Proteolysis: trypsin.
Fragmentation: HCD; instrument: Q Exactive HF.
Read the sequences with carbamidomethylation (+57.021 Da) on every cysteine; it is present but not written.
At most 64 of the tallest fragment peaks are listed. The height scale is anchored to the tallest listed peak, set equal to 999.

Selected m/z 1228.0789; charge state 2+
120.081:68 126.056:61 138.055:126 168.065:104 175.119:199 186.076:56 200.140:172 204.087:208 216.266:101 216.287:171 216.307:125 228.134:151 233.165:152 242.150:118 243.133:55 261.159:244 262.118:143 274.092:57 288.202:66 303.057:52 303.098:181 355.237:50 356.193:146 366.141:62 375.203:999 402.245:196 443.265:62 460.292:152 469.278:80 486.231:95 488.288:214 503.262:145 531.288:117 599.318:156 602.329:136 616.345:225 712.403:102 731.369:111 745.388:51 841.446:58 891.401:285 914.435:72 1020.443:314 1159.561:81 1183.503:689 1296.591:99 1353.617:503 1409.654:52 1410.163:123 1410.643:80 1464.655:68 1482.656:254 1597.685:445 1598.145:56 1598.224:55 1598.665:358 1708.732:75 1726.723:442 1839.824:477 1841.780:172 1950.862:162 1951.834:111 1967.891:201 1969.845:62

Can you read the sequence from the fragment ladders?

The 2+ precursor at m/z 1228.0789 corresponds to a neutral mass of 2454.143 Da.

y-ion ladder, read starting at the C-terminus, from H2O plus a proton (19.018):
y1 175.119: +156.101 = R
y2 288.202: +113.083 = L/I
y3 402.245: +114.043 = N
y4 531.288: +129.043 = E
y5 602.329: +71.041 = A
y6 731.369: +129.040 = E
y7 891.401: +160.032 = C(+57.02)
y8 1020.443: +129.042 = E
y9 1183.503: +163.060 = Y
y10 1296.591: +113.088 = L/I
y11 1353.617: +57.026 = G
y12 1482.656: +129.039 = E
y13 1597.685: +115.029 = D
y14 1726.723: +129.038 = E
y15 1839.824: +113.101 = L/I
y16 1967.891: +128.067 = Q
From the last y ion to the whole peptide (MH+): 487.26 = a stretch that the mass alone does not identify

b series, read from the N-terminus, beginning at a proton (1.007):
b2 261.159: +260.152 = a gap, perhaps F + L/I
b3 375.203: +114.044 = N
b4 488.288: +113.085 = L/I
b5 616.345: +128.057 = Q
b? 1159.561: +543.216 = a stretch that the mass alone does not identify

Putting the steps together: (260.152 Da)NLQLEDEGLYECEAENLR. This is not a full sequence. Read L as L or I.

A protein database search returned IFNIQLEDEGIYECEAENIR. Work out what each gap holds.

260.152 Da is IF, whose residues add up to 260.152.
Whole peptide: calculated 2454.137 Da, measured 2454.143.

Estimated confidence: 99%
Marked peaks:
  120.08 imm. F
  175.12 y1
  200.14 NI-CO internal
  228.13 NI internal
  233.17 a2
  242.15 IQ internal
  243.13 LE internal
  261.16 b2
  262.12 FN internal
  288.20 y2
  355.24 IQL internal
  356.19 NIQ internal
  375.20 b3
  402.25 y3
  460.29 a4
  469.28 NIQL internal
  488.29 b4
  503.26 FNIQ internal
  531.29 y4
  599.32 b5-NH3
  602.33 y5
  616.35 b5
  712.40 b6-NH3
  731.37 y6
  841.45 b7-NH3
  891.40 y7
  1020.44 y8
  1159.56 b10
  1183.50 y9
  1296.59 y10
  1353.62 y11
  1464.66 y12-H2O
  1482.66 y12
  1597.69 y13
  1708.73 y14-H2O
  1726.72 y14
  1839.82 y15
  1950.86 y16-NH3
  1967.89 y16